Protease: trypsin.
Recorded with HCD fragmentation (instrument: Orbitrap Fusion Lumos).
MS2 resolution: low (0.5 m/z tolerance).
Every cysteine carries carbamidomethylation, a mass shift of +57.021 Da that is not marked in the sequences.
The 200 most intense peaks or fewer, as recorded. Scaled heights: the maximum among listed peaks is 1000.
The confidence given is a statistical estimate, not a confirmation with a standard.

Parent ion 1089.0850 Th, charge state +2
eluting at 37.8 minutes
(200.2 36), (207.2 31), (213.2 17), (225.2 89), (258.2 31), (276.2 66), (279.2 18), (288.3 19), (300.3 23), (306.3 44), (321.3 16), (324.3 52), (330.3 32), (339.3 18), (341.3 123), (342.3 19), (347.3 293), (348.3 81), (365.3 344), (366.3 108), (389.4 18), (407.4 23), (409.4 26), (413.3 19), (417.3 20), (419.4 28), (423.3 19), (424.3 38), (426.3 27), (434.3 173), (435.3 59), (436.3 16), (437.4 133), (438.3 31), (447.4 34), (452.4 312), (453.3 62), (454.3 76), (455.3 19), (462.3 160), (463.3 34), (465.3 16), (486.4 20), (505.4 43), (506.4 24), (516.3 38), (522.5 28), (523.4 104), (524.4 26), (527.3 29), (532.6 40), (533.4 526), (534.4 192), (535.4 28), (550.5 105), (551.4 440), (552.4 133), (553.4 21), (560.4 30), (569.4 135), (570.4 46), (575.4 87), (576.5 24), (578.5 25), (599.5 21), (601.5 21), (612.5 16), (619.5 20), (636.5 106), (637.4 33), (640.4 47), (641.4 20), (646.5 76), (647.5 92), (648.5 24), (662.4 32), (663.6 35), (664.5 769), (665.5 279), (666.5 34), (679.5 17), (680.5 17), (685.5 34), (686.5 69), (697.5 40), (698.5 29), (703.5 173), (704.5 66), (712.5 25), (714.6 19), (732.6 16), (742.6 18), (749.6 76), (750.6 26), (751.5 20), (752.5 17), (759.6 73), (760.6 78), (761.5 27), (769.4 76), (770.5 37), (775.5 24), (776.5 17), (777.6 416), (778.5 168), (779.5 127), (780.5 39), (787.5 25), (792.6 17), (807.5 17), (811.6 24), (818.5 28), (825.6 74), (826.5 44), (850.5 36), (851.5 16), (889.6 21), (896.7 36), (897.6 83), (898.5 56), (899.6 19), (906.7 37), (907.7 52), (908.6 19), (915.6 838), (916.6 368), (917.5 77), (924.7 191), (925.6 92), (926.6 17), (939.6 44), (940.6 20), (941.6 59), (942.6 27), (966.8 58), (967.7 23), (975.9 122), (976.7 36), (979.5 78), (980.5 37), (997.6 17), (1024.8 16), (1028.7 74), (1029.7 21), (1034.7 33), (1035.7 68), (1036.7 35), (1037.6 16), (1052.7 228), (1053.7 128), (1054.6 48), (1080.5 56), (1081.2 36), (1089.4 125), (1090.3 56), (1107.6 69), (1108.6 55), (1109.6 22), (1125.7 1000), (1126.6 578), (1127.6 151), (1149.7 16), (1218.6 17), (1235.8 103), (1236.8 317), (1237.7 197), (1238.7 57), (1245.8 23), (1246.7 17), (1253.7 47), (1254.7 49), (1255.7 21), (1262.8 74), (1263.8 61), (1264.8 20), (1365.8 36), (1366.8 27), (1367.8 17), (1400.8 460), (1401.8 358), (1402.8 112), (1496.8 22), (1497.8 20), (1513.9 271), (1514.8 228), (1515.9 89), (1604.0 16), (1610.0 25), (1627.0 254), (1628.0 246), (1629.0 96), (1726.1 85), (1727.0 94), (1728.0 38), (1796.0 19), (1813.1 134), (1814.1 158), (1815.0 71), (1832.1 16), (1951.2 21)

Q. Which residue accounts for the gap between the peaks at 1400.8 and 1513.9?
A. They sit 113.1 apart, and that matches leucine or isoleucine (L/I) (residue mass 113.1).

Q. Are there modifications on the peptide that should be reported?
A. Nope.

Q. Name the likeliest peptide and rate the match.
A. NIHSVLIFQPLPDQIDAEK (very strong)

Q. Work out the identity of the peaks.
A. [(1125.7, "y10"), (915.6, "y8"), (664.5, "b6"), (1126.6, "y10 isotope"), (533.4, "b5-H2O"), (1400.8, "y12"), (551.4, "b5"), (777.6, "b7"), (916.6, "y8 isotope"), (1401.8, "y12 isotope"), (365.3, "b3"), (1236.8, "y11-NH3"), (452.4, "b4"), (347.3, "y3 or b3-H2O"), (665.5, "b6 isotope"), (1513.9, "y13"), (1627.0, "y14"), (1628.0, "y14 isotope"), (1514.8, "y13 isotope"), (1052.7, "b9"), (1237.7, "y11-NH3 isotope"), (924.7, "b8"), (434.3, "b4-H2O"), (703.5, "y6"), (778.5, "b7 isotope"), (462.3, "y4"), (1813.1, "y16"), (552.4, "b5 isotope"), (1053.7, "b9 isotope"), (975.9, "y17(2+)"), (366.3, "b3 isotope"), (636.5, "a6"), (523.4, "a5"), (1235.8, "y11-H2O"), (1727.0, "y15 isotope"), (925.6, "b8 isotope"), (647.5, "b6-NH3"), (575.4, "y5"), (1726.1, "y15"), (897.6, "y8-H2O"), (760.6, "b7-NH3"), (646.5, "b6-H2O"), (749.6, "a7"), (1262.8, "b11"), (1028.7, "y9"), (759.6, "b7-H2O"), (686.5, "y6-NH3"), (1107.6, "y10-H2O"), (1035.7, "b9-NH3"), (276.2, "y2"), (704.5, "y6 isotope"), (453.3, "b4 isotope"), (1263.8, "b11 isotope"), (907.7, "b8-NH3"), (1253.7, "y11"), (424.3, "a4"), (906.7, "b8-H2O"), (896.7, "a8"), (200.2, "a2"), (1036.7, "b9-NH3 isotope"), (463.3, "y4 isotope"), (685.5, "y6-H2O"), (1034.7, "b9-H2O"), (330.3, "y3-NH3"), (258.2, "y2-H2O"), (818.5, "y7"), (761.5, "b7-NH3 isotope"), (1610.0, "y14-NH3"), (648.5, "b6-NH3 isotope"), (576.5, "y5 isotope"), (1245.8, "b11-NH3"), (1496.8, "y13-NH3"), (1029.7, "y9 isotope"), (1497.8, "y13-NH3 isotope"), (908.6, "b8-NH3 isotope"), (1246.7, "b11-NH3 isotope"), (1149.7, "b10")]

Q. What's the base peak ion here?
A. m/z 1125.7 = y10; the last 10 residues (PLPDQIDAEK), charge 1+.

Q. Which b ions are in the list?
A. b3, b4, b5, b6, b7, b8, b9, b10 and b11.

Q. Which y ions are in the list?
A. y2, y4, y5, y6, y7, y8, y9, y10, y11, y12, y13, y14, y15, y16 and y17.

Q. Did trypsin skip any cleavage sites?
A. No site was missed.